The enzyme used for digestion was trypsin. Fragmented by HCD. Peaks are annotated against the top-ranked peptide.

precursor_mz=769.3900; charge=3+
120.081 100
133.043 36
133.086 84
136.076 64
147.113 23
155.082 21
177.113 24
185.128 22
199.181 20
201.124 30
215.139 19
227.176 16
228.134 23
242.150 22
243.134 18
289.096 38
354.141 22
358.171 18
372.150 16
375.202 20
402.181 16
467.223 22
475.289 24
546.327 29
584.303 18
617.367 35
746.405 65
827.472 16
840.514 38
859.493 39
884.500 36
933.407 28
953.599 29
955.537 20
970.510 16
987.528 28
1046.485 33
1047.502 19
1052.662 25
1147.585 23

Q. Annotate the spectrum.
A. y1+ +K 147.113; y4+ +TQV 475.289; y5+ +A 546.327; y6+ +A 617.367; y7+ +E 746.405; y8+ +L 859.493; y9+ +Q 987.528; y10+ +C[+57.0215] 1147.585; b3+ +QFV 375.202; b7+ 933.407; b8+ +L 1046.485; y9-NH3+ 970.510; b3-NH3+ 358.171; int. LL-CO 199.181; int. EL-CO 215.139; int. LL 227.176; int. VQ 228.134; int. QL 242.150; int. EL 243.134; int. C[+57.0215]Q 289.096; int. LC[+57.0215]Q 402.181; imm F 120.081; imm C(cam) 133.043

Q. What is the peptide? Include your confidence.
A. QFVQWDELLC[+57.0215]QLEAATQVK
Estimated confidence: 99%

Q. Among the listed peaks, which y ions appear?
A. y1, y4, y5, y6, y7, y8, y9 and y10.

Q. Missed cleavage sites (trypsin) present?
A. It has none.

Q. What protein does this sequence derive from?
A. Dynactin subunit 3 (DCTN3, O75935), residues 164 to 182.